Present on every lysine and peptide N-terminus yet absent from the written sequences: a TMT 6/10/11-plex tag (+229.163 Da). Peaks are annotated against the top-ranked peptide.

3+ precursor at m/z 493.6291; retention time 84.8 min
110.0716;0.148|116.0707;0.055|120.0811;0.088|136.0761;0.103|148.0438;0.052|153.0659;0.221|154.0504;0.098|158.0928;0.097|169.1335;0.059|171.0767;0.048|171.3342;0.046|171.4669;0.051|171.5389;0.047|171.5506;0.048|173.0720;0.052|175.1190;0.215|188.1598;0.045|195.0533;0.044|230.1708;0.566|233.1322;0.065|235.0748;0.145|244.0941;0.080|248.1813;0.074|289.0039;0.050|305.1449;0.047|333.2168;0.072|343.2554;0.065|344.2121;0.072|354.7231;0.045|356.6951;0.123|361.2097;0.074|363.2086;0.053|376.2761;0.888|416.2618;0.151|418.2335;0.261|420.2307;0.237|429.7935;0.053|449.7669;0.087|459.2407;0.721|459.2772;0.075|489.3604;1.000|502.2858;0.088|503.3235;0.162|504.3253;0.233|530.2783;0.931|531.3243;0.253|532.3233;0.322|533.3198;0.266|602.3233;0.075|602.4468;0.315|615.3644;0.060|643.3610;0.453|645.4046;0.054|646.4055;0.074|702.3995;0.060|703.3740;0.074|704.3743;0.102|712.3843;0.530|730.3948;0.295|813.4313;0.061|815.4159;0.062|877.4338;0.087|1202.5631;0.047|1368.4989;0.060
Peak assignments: 376.2761 -> y1 +K | 489.3604 -> y2 +I | 602.4468 -> y3 +I | 344.2121 -> b1 +N | 459.2407 -> b2 +D | 530.2783 -> b3 +A | 643.3610 -> b4 +L | 730.3948 -> b5 +S | 877.4338 -> b6 +M(ox) | 712.3843 -> b5-H2O | 813.4313 -> b6-CH4SO | 502.2858 -> a3 | 615.3644 -> a4 | 702.3995 -> a5 | 235.0748 -> int SM(ox) | 230.1708 -> tag ion
Interpretation: NDALSM(ox)IIK
Probability correct: 0.99
Mods: oxidation on M6; Chemical formula: C59[13C]8H117N13[15N]2O19S; Intensity explained: 56%; Bond coverage: 8 of 8; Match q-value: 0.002; Neutral mass: 1477.865 Da; Order not shown by the fragments: none

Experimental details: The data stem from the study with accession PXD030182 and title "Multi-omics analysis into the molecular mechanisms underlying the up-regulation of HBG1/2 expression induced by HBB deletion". Sample from Homo sapiens. The protein sample was treated with trypsin for digestion. Instrument: LTQ Orbitrap (fragmentation by HCD).